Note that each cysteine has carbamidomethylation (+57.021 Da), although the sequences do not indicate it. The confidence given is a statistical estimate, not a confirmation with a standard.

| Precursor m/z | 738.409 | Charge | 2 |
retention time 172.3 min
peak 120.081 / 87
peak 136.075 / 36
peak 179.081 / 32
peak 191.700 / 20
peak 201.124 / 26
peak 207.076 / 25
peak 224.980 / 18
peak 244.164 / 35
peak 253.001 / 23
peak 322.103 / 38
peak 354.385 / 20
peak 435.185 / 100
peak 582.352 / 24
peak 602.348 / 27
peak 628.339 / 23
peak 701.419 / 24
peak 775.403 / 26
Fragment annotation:
y2 +PK: 244.16
y6: 602.35
y7 +V: 701.42
b1 +(carb)-Y: 207.08
b2 +D: 322.10
b3 +I: 435.19
b6 +LNI: 775.40
a1: 179.08
int SL: 201.12
immonium Y: 136.08
Best candidate: (carb)-YDILNIVSSLAPK (highly likely)
Matched intensity: 63%
Bond coverage: 6 of 12
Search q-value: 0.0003
Protein match: Thioredoxin-like fold domain-containing protein (NEMVEDRAFT_v1g237062, A7SA71)
Location: 136-148
Protein's organism: Nematostella vectensis
Order not shown by the fragments: L4-I6, S8-A11, P12-K13

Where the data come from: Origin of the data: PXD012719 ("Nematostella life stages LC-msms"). Source species: Nematostella vectensis. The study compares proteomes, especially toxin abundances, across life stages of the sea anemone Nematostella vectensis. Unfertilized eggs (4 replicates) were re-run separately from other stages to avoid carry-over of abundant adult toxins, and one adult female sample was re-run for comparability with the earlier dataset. Protease for the digest: trypsin. The fragmentation method was HCD, and the measurements were made on Q Exactive.